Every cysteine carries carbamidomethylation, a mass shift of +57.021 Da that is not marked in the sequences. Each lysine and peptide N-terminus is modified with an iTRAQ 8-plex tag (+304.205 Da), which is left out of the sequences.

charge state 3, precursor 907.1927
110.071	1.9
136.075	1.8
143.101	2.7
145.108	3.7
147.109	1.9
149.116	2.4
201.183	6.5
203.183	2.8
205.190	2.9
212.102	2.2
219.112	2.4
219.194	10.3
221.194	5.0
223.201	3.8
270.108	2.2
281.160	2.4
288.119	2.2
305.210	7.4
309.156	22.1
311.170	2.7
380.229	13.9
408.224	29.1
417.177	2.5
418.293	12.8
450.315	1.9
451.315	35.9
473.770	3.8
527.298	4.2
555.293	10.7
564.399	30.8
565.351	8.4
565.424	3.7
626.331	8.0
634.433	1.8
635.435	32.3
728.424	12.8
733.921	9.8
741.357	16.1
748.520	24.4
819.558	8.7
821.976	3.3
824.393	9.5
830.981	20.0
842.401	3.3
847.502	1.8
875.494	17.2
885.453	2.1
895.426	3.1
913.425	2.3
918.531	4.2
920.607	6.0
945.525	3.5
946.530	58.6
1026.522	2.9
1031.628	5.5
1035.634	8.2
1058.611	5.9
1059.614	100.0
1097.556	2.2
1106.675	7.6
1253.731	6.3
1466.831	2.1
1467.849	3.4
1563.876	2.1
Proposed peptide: LFYFAIPPNVFADTALAIK
ID confidence: 99%
Mods: only the fixed ones; Calculated monoisotopic mass: 2718.5610 Da; Error: -1.7 ppm; Cleavages seen: 16 of 18; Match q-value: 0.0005; Stretches of unproven order: F2-Y3, N9-V10
Assigned peaks:
Imm-Y	136.075
int(PN)	212.102
int(FA)	219.112
int(ADT-H2O)	270.108
int(ADT)	288.119
whole tag	305.210
int(PPN)	309.156
int(PNV)	311.170
int(PPNV)	408.224
b1	418.293
y1	451.315
int(PPNVF)	555.293
y2	564.399
int(PPNVFA)	626.331
y3	635.435
b3	728.424
y11++	733.921
y4	748.520
y5	819.558
y13-H2O++	821.976
y13++	830.981
a4	847.502
b4	875.494
a5	918.531
y6	920.607
b5	946.530
y7	1035.634
b6	1059.614
y8	1106.675
b8	1253.731
b10	1466.831
y12	1563.876

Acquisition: Origin (species): Phaeodactylum tricornutum. Conditions of this sample: material: cells. Proteolysis: trypsin. Mass spectrometer: LTQ Orbitrap Velos.